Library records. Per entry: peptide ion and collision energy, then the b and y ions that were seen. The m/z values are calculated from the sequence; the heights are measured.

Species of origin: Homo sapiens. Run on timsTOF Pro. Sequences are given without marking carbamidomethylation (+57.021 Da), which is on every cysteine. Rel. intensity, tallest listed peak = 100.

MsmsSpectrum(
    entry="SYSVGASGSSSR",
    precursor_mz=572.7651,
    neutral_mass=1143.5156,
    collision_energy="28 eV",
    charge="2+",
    peak_list=[(251.103,28,"b_2+"),(338.135,45,"b_3+"),(349.183,26,"y_3+"),(436.215,14,"y_4+"),(437.203,9,"b_4+"),(493.237,12,"y_5+"),(494.225,21,"b_5+"),(565.262,20,"b_6+"),(580.269,44,"y_6+"),(651.306,20,"y_7+"),(652.294,11,"b_7+"),(708.327,100,"y_8+"),(709.315,10,"b_8+"),(796.347,11,"b_9+"),(807.396,20,"y_9+"),(894.428,48,"y_10+")]
)

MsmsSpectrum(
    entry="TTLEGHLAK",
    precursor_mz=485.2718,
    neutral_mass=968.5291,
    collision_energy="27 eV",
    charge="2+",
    peak_list=[(331.234,18,"y_3+"),(525.314,44,"y_5+"),(654.357,94,"y_6+"),(767.441,94,"y_7+"),(823.431,30,"b_8+"),(868.489,100,"y_8+")]
)

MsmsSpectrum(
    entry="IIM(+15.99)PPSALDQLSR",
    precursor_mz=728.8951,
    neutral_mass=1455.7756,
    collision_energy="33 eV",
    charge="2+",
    peak_list=[(227.175,81,"b_2+"),(374.211,100,"b_3+"),(471.264,60,"b_4+"),(503.294,86,"y_4+"),(568.316,70,"b_5+"),(618.321,27,"y_5+"),(726.385,75,"b_7+"),(731.405,63,"y_6+"),(802.442,69,"y_7+"),(889.474,34,"y_8+"),(986.527,89,"y_9+"),(1083.579,78,"y_10+"),(1195.639,58,"b_11+"),(1230.615,43,"y_11+")]
)

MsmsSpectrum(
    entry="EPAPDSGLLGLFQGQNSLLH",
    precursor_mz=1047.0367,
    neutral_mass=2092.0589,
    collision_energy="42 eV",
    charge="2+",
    peak_list=[(469.277,84,"y_4+"),(583.320,100,"y_5+"),(597.251,87,"b_6+"),(711.378,10,"y_6+"),(767.357,41,"b_8+"),(768.400,76,"y_7+"),(880.441,31,"b_9+"),(896.458,58,"y_8+"),(1043.527,72,"y_9+"),(1156.611,87,"y_10+"),(1197.615,59,"b_12+"),(1213.632,49,"y_11+"),(1325.674,75,"b_13+"),(1326.716,65,"y_12+")]
)

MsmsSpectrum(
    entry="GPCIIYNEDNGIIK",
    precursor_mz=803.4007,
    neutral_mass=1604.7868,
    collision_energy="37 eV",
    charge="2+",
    peak_list=[(260.197,31,"y_2+"),(315.112,100,"b_3+"),(373.281,8,"y_3+"),(428.196,87,"b_4+"),(430.302,17,"y_4+"),(541.280,45,"b_5+"),(544.345,7,"y_5+"),(659.372,11,"y_6+"),(704.344,24,"b_6+"),(788.415,16,"y_7+"),(818.387,16,"b_7+"),(902.458,18,"y_8+"),(947.429,7,"b_8+"),(1062.456,5,"b_9+"),(1065.521,53,"y_9+"),(1176.499,8,"b_10+"),(1178.605,19,"y_10+"),(1233.521,1,"b_11+"),(1291.689,9,"y_11+"),(1346.604,5,"b_12+"),(1451.720,6,"y_12+"),(1459.689,9,"b_13+")]
)

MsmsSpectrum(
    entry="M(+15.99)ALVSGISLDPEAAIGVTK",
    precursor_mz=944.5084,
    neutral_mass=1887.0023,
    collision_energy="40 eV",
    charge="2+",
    peak_list=[(332.164,100,"b_3+"),(404.250,90,"y_4+"),(431.232,72,"b_4+"),(518.264,55,"b_5+"),(588.372,48,"y_6+"),(688.370,66,"b_7+"),(885.504,30,"y_9+"),(1000.531,41,"y_10+"),(1200.647,57,"y_12+"),(1484.766,48,"b_15+")]
)